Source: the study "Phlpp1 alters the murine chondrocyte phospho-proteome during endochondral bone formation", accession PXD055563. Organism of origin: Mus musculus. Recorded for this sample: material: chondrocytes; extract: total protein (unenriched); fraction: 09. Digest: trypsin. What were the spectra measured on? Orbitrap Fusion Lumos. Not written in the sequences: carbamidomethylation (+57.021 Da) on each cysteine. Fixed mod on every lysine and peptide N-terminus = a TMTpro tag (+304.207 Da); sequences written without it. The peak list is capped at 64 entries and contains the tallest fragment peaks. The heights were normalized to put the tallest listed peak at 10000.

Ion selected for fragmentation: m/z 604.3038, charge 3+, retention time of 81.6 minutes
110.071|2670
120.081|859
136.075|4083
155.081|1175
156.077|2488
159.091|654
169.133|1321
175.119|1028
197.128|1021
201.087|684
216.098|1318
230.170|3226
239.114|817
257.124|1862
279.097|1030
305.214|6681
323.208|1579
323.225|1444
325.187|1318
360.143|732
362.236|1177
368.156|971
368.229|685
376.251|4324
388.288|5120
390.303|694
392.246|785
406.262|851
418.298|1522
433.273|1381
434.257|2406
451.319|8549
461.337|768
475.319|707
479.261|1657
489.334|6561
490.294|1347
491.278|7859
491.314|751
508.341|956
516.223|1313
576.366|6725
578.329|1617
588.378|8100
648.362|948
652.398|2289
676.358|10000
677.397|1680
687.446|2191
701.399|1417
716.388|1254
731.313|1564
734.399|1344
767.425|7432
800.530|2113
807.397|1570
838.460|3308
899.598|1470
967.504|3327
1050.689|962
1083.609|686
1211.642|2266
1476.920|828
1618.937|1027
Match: ALYDAELSQMQTH (99%)
Formula: C72[13C]7H124N18[15N]2O26S; Theoretical neutral mass: 1809.8892 Da; Mass error: +0.2 ppm; Matched intensity: 34%; Bonds covered: 10 of 12; Observed mass: 1809.890 Da; Termini: one end was not made by the enzyme; Order not fixed by the main ion series: S8-Q9, M10-Q11
Assignments:
110.071 immonium H
136.075 immonium Y
156.077 y1
239.114 y2-H2O
257.124 y2
305.214 intact tag
368.156 y3-NH3
376.251 b1
461.337 a2
489.334 b2
516.223 y4
652.398 b3
731.313 y6
767.425 b4
838.460 b5
967.504 b6